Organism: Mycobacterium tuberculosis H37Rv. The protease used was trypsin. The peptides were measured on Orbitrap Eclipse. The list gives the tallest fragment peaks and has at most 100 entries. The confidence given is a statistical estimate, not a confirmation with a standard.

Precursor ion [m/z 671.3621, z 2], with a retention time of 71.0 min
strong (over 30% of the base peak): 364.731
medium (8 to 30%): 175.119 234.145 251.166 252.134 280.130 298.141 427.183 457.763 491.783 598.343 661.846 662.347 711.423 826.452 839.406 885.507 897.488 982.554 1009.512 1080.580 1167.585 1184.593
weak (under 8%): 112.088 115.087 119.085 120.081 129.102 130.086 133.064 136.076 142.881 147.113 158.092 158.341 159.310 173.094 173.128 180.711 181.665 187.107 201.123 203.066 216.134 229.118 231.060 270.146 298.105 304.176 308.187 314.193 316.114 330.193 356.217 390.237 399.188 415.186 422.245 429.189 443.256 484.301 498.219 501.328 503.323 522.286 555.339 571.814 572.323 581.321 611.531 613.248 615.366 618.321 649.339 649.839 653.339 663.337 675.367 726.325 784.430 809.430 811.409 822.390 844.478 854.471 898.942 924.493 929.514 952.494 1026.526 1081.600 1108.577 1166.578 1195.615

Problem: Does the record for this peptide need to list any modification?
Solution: Nope.

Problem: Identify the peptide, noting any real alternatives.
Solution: ARDYYGLLGVSK - confident

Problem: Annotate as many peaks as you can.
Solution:
* 147.11 = y1
* 234.15 = y2
* 390.24 = y4
* 503.32 = y5
* 726.33 = b6
* 839.41 = b7
* 952.49 = b8
* 1009.51 = b9
* 1108.58 = b10
* 1195.62 = b11
* 129.10 = y1-18
* 130.09 = y1-17
* 216.13 = y2-18
* 822.39 = b7-17
* 811.41 = a7
* 924.49 = a8
* 1080.58 = a10
* 662.35 = precursor-18^2
* 112.09 = immonium R-17
* 136.08 = immonium Y

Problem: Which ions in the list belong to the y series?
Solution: y1, y2, y4 and y5.